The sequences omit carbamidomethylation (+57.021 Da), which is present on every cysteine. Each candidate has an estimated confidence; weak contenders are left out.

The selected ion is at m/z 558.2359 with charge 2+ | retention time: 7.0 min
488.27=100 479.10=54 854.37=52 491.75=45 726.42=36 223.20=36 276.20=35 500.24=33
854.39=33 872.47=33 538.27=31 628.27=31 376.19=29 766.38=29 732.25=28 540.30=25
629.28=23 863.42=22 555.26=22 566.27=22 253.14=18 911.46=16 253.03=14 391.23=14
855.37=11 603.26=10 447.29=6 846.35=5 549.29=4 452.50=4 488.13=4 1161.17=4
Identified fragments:
  391.23 y3
  488.27 y4
  603.26 y5
  766.38 y6
  863.42 y7
  253.14 b2
  628.27 b5
  854.37 b7
  846.35 y7-NH3
  491.75 b8++ or y8-H2O++
  549.29 prec-H2O++
Best match: DHPYDPEKD (0.99)
Calculated mass: 1114.4567 Da
Explained intensity: 40%
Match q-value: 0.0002
Source protein: V-type proton ATPase subunit F (VMA7, P39111)
Protein positions: 98-106
Termini: one end was not made by the enzyme
Residues whose order the peaks leave open: D1-H2, K8-D9

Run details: The sample under study is from Saccharomyces cerevisiae. The sample: strain: BY4741; material: isolated vacuoles; genotype: wild type; time: stationary phase. The digesting enzyme was trypsin. MS2 resolution: low (0.5 m/z tolerance).